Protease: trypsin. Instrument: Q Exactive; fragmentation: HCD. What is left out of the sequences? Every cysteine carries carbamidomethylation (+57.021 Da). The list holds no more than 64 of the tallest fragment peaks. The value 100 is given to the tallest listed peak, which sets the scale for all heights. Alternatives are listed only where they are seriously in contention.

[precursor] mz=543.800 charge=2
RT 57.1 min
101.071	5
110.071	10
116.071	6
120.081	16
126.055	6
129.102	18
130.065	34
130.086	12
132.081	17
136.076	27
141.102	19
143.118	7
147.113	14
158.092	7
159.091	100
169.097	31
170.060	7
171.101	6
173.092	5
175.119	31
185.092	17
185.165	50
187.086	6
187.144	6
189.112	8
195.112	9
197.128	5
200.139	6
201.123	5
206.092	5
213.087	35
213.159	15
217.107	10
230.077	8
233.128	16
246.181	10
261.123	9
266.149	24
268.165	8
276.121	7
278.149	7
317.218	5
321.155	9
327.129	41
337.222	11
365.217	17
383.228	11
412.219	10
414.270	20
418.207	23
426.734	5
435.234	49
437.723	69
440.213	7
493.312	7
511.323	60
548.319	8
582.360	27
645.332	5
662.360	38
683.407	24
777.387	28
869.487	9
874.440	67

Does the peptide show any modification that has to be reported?
No, none to report.

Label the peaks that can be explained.
437.723 is y7(2+) | 874.440 is y7 | 185.165 is a2 | 435.234 is y3 | 327.129 is int PDN | 662.360 is y5 | 175.119 is y1 | 777.387 is y6 | 136.076 is Imm-Y | 266.149 is y4-NH3(2+) | 418.207 is y3-NH3 | 213.159 is b2 | 321.155 is y2-NH3 | 548.319 is y4 | 440.213 is int LPDN | 158.092 is y1-NH3 | 645.332 is y5-NH3

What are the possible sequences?
VLPDNIPYR
Confidence: confident, 99%
Next best: none in contention

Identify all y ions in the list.
y1, y3, y4, y5, y6 and y7.

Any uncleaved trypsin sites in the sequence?
The peptide contains none.

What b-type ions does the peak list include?
b2.

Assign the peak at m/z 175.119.
The peak at m/z 175.119 is the ion y1, which here means the last residue (R), charge 1+.